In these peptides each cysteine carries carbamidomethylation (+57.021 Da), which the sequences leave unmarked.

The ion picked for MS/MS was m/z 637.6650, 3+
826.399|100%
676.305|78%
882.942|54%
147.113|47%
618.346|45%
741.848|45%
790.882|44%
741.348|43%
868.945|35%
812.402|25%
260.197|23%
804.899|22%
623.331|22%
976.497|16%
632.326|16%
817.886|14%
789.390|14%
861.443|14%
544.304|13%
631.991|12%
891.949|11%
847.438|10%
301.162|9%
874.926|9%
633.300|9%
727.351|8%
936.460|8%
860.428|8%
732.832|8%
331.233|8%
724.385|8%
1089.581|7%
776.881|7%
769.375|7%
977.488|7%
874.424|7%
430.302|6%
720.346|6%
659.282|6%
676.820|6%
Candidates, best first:
  [+43.0058]-TRYPDIFMREEVALK | 99%
Measured neutral mass: 1909.973 Da
Marked peaks: 147.113 (y(1)), 260.197 (y(2)), 301.162 (b(2)), 331.233 (y(3)), 430.302 (y(4)), 618.346 (y(10)(2+)), 631.991 (precursor-17(3+)), 632.326 (precursor-17(3+) 13C), 659.282 (b(5)-17), 676.305 (b(5)), 676.820 (b(10)(2+)), 724.385 (y(12)(2+)), 732.832 (b(11)-17(2+)), 741.348 (b(11)(2+)), 741.848 (b(11)(2+) 13C), 789.390 (b(6)), 790.882 (b(12)(2+)), 817.886 (b(13)-17(2+)), 826.399 (b(13)(2+)), 874.424 (b(14)-17(2+)), 874.926 (b(14)-17(2+) 13C), 882.942 (b(14)(2+)), 936.460 (b(7))

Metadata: Taxonomy: Homo sapiens. Conditions of this sample: strain: U2OS; extract: His10-SUMO-2 conjugate purification (denaturing). Peptides were produced with trypsin as the protease. For these spectra the fragmentation method was HCD.